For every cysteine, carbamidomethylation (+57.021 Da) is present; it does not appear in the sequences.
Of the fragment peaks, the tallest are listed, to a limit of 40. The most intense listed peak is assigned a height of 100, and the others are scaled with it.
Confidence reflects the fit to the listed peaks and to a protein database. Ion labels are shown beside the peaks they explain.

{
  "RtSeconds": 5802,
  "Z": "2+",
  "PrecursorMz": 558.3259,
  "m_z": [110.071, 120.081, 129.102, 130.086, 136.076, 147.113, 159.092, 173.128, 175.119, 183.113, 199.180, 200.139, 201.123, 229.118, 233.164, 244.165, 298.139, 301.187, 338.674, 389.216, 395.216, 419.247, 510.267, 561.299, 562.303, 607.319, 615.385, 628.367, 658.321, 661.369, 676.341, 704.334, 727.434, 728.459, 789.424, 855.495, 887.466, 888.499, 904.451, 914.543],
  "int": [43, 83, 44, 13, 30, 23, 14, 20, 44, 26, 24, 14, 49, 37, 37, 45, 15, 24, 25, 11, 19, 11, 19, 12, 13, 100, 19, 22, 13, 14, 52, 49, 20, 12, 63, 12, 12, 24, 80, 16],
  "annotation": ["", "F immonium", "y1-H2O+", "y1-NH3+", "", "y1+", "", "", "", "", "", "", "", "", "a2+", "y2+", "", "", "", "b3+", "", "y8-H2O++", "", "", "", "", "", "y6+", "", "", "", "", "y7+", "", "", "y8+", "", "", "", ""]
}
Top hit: LFQVAAELPK, 0.99
Modifications: none; Theoretical neutral mass: 1114.6386 Da; Intensity explained: 27%; Backbone bonds with an ion: 5 of 9; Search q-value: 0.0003; From protein: Serine protease FAM111A (Fam111a, Q9D2L9); Protein positions: 258-267; Precursor neutral mass: 1114.637 Da; Residues whose order the peaks leave open: L1-F2, A5-L8

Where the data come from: The sample is from Mus musculus. Enzymatic digestion was performed using trypsin. These are HCD spectra acquired on Orbitrap Exploris 480.